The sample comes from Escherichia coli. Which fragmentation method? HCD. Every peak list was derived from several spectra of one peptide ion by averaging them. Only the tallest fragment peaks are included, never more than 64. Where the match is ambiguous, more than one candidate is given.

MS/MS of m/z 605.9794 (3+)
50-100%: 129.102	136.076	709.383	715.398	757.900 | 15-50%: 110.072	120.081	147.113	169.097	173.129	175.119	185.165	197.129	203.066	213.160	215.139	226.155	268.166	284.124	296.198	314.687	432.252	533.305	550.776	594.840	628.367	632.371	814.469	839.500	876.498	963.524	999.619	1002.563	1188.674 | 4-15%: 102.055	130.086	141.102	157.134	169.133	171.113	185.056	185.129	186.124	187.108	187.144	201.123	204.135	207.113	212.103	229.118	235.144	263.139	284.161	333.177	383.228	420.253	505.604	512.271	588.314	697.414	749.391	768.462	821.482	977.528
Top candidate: N[Deamidated]SVPNDPKSPFVTSGIR, 0.99
Mods: deamidation on N1
Monoisotopic mass: 1814.9163 Da
Backbone bonds with an ion: 10 of 16
Protein's organism: Escherichia coli
Explained peaks:
ion	m/z
y14(2+)	757.900
y13(2+)	709.383
imm F	120.081
y5	533.305
y8	876.498
y11(2+)	594.840
y4	432.252
y9	963.524
y11	1188.674
b3-H2O	284.124
b2	203.066
y1	175.119
y6	632.371
y14(3+)	505.604
SVP internal	284.161
y14-NH3(2+)	749.391
b2-H2O	185.056